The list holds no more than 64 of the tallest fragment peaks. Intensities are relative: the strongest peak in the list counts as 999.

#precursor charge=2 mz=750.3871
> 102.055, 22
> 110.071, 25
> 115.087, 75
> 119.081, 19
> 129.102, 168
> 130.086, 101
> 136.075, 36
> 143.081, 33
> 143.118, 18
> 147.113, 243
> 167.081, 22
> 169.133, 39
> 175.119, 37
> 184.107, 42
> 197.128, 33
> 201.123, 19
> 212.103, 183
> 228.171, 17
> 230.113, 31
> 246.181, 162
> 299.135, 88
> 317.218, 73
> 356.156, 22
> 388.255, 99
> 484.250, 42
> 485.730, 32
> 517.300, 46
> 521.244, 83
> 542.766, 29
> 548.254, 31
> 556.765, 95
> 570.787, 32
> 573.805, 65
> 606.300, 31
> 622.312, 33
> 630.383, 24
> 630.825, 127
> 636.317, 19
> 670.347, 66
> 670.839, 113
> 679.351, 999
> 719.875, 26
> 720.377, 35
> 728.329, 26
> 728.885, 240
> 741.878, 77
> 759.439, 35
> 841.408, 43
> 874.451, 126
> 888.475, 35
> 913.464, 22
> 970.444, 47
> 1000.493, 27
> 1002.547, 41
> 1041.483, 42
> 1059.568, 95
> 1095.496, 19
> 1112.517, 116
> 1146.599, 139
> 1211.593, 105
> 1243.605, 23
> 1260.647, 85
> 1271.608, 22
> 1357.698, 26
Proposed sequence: [Carbamyl]-VPNSGKDEIEAAVK - 0.99
Mods: carbamylation on the N-terminus; Molecular formula: C63H106N18O24; Calculated mass: 1498.7627 Da; Backbone bonds with an ion: 12 of 13; Organism: Homo sapiens
Marked peaks:
> 102.055, 22 = imm(E)
> 110.071, 25 = n/a
> 115.087, 75 = a1
> 119.081, 19 = n/a
> 129.102, 168 = y1-H2O
> 130.086, 101 = y1-NH3
> 136.075, 36 = n/a
> 143.081, 33 = b1
> 143.118, 18 = n/a
> 147.113, 243 = y1
> 167.081, 22 = n/a
> 169.133, 39 = n/a
> 175.119, 37 = n/a
> 184.107, 42 = int PN-CO
> 197.128, 33 = n/a
> 201.123, 19 = n/a
> 212.103, 183 = int PN
> 228.171, 17 = y2-H2O
> 230.113, 31 = n/a
> 246.181, 162 = y2
> 299.135, 88 = int PNS
> 317.218, 73 = y3
> 356.156, 22 = int PNSG
> 388.255, 99 = y4
> 484.250, 42 = int PNSGK
> 485.730, 32 = n/a
> 517.300, 46 = y5
> 521.244, 83 = n/a
> 542.766, 29 = n/a
> 548.254, 31 = b10-NH3++
> 556.765, 95 = b10++
> 570.787, 32 = n/a
> 573.805, 65 = y11++
> 606.300, 31 = n/a
> 622.312, 33 = y12-NH3++
> 630.383, 24 = y6
> 630.825, 127 = y12++
> 636.317, 19 = n/a
> 670.347, 66 = y13-H2O++
> 670.839, 113 = y13-NH3++
> 679.351, 999 = y13++
> 719.875, 26 = n/a
> 720.377, 35 = n/a
> 728.329, 26 = n/a
> 728.885, 240 = n/a
> 741.878, 77 = parent-NH3++
> 759.439, 35 = n/a
> 841.408, 43 = n/a
> 874.451, 126 = y8
> 888.475, 35 = n/a
> 913.464, 22 = n/a
> 970.444, 47 = n/a
> 1000.493, 27 = n/a
> 1002.547, 41 = y9
> 1041.483, 42 = n/a
> 1059.568, 95 = y10
> 1095.496, 19 = b10-NH3
> 1112.517, 116 = b10
> 1146.599, 139 = y11
> 1211.593, 105 = n/a
> 1243.605, 23 = y12-NH3
> 1260.647, 85 = y12
> 1271.608, 22 = n/a
> 1357.698, 26 = y13

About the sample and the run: Source species: Homo sapiens. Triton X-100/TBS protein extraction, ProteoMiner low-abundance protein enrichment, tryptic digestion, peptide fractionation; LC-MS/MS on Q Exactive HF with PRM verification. Sample details: material: liver tissue; method: LC-MS/MS, Q Exactive HF. Enzymatic digestion was performed using trypsin. For these spectra the fragmentation method was HCD.